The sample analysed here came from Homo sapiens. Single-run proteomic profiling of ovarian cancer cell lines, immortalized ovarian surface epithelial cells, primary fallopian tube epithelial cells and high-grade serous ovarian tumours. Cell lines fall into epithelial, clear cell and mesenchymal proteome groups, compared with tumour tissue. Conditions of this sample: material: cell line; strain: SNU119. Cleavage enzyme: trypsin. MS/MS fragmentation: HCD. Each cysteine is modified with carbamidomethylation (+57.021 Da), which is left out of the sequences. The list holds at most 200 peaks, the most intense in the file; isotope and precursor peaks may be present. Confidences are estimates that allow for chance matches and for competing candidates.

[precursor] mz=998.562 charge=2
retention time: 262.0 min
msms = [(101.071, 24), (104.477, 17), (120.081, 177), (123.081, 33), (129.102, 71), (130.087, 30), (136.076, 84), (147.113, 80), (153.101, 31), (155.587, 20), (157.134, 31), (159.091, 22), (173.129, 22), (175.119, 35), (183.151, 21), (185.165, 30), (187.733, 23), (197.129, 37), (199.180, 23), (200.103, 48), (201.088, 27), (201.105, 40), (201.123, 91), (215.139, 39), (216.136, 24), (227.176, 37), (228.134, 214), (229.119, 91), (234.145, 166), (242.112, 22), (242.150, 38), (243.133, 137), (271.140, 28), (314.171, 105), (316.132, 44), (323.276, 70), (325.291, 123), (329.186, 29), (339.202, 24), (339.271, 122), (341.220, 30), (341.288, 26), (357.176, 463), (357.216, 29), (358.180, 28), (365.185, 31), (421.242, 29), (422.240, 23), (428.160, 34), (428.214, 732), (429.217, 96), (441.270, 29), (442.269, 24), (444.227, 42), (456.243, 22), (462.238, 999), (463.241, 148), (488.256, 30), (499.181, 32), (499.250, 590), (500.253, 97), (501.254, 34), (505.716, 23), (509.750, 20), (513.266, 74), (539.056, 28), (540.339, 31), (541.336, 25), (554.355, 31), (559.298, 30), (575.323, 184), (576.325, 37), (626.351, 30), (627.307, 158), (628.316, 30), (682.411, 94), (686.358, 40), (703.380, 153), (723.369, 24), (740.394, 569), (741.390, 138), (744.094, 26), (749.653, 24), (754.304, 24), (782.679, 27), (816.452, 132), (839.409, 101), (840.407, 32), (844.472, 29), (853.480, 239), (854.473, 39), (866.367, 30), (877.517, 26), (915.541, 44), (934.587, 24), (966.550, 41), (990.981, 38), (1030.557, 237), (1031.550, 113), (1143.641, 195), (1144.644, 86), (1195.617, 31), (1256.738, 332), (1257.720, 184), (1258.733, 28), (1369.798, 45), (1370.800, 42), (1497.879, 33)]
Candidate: [Carbamyl]-ALEAAQIIIDVLQLPMSK 0.99
Modifications: carbamylation on the N-terminus
Theoretical neutral mass: 1995.1074 Da
Cleavages seen: 15 of 17
Measured neutral mass: 1995.109 Da
Order not fixed by the main ion series: A1-L2, V11-L12
Fragment ions: 462.24 y(4), 428.21 b(4), 499.25 b(5), 740.39 b(7), 357.18 b(3), 1256.74 y(11), 853.48 b(8), 1030.56 y(9), 228.13 b(2), 1143.64 y(10), 575.32 y(5), 234.15 y(2), 627.31 b(6), 703.38 y(6), 463.24 y(4) isotope, 243.13 int. LE, 314.17 int. LEA, 500.25 b(5) isotope, 429.22 int. LPMS, 229.12 int. ID, 201.12 int. ID-CO, 1144.64 y(10) isotope, 147.11 y(1), 129.10 y(1)-H2O, 200.10 int. AQ, 1369.80 y(12), 316.13 int. PMS, 915.54 y(8), 444.23 y(4)-H2O, 1370.80 y(12) isotope, 966.55 b(9), 686.36 y(6)-NH3, 215.14 int. LE-CO, 242.15 int. QI, 576.33 y(5) isotope, 227.18 int. II, 501.25 b(5) 2nd isotope, 1497.88 y(13), 365.19 y(3), 130.09 y(1)-NH3, 341.22 int. VLQ, 329.19 a(3), 441.27 int. IIDV, 358.18 b(3) isotope, 271.14 int. AAQ, 201.09 int. EA, 339.20 int. QLP, 723.37 b(7)-NH3, 101.07 imm Q, 216.14 y(2)-H2O, 199.18 int. II-CO, 456.24 int. DVLQ